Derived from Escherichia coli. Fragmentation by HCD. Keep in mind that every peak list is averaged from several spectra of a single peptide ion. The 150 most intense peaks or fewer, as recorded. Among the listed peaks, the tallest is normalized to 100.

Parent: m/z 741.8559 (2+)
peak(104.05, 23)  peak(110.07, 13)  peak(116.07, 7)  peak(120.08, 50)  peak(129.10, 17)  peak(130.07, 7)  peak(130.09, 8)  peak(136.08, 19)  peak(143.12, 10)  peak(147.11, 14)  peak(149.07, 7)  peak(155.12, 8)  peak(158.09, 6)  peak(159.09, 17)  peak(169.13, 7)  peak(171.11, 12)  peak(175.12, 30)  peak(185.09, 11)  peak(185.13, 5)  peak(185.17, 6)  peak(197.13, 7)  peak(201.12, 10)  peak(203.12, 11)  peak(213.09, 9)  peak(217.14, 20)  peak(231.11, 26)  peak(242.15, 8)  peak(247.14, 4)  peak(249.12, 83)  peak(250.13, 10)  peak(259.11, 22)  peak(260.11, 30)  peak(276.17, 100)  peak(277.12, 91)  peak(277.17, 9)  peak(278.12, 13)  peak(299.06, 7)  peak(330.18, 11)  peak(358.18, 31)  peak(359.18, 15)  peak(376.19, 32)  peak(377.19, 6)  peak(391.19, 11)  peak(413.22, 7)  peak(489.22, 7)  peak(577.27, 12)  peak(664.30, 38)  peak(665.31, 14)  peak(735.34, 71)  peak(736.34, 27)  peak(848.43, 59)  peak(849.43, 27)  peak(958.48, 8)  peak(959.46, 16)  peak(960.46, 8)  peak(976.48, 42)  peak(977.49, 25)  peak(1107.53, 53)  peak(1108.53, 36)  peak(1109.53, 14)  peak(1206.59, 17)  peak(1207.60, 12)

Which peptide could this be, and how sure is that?
EFVMQLASWDTR [confident, 99%]

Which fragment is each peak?
y1 at 175.12, y2 at 276.17, y3 at 391.19, y4 at 577.27, y5 at 664.30, y6 at 735.34, y7 at 848.43, y8 at 976.48, y9 at 1107.53, y10 at 1206.59, b2 at 277.12, b3 at 376.19, y1-NH3 at 158.09, y8-H2O at 958.48, y8-NH3 at 959.46, b2-H2O at 259.11, b3-H2O at 358.18, b4-H2O at 489.22, a2 at 249.12, internal-LA at 185.13, internal-VM-CO at 203.12, internal-VM at 231.11, internal-QL at 242.15, internal-FV at 247.14, internal-MQ at 260.11, internal-VMQ at 359.18, immonium M at 104.05, immonium F at 120.08, immonium W at 159.09, a2 M+1 at 250.13, y2 M+1 at 277.17, b2 M+1 at 278.12, b3 M+1 at 377.19, y5 M+1 at 665.31, y6 M+1 at 736.34, y7 M+1 at 849.43, y8-NH3 M+1 at 960.46, y8 M+1 at 977.49, y9 M+1 at 1108.53, y9 M+2 at 1109.53, y10 M+1 at 1207.60